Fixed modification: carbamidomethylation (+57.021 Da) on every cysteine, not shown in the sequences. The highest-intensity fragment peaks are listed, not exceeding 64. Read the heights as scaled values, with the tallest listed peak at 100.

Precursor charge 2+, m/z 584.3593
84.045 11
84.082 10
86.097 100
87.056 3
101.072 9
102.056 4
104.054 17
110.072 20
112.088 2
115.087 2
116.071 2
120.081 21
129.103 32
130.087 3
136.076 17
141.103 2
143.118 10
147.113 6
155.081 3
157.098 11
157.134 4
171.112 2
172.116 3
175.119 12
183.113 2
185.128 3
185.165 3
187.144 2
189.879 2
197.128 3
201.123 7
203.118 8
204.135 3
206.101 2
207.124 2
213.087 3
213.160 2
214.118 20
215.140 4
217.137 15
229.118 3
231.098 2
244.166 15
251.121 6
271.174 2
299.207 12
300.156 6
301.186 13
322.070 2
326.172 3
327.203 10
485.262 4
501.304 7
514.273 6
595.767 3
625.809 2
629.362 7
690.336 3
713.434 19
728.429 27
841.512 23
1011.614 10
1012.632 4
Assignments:
147.113,y(1) +K
244.166,y(2) +P
301.186,y(3) +G
501.304,y(5) +SL
629.362,y(6) +Q
728.429,y(7) +V
841.512,y(8) +I
1011.614,y(10) +GL
157.098,b(2) +GV
214.118,b(3) +G
327.203,b(4) +L
130.087,y(1)-NH3
129.103,a(2)
299.207,a(4)
143.118,int(GL-CO)
155.081,int(GP)
171.112,int(GL)
183.113,int(SL-H2O)
185.165,int(IV-CO)
201.123,int(SL)
213.160,int(IV)
84.045,immonium Q-NH3
84.082,immonium K-NH3
86.097,immonium L/I
101.072,immonium Q
Match: GVGLIVQSLGPK, probability 0.99
Calculated mass: 1166.7023 Da | Mass error: +1.5 ppm | Backbone bonds with an ion: 9 of 11 | Species: Paracoccus denitrificans | Precursor neutral mass: 1166.704 Da

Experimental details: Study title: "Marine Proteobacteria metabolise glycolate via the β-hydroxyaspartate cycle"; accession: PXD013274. Sampled organism(s): Paracoccus denitrificans PD1222. Conditions of this sample: strain: PD1222; material: cells; time: mid-exponential phase; extract: SDS lysate, tryptic peptides (SP3). The digestion used trypsin. Instrument used: Q Exactive.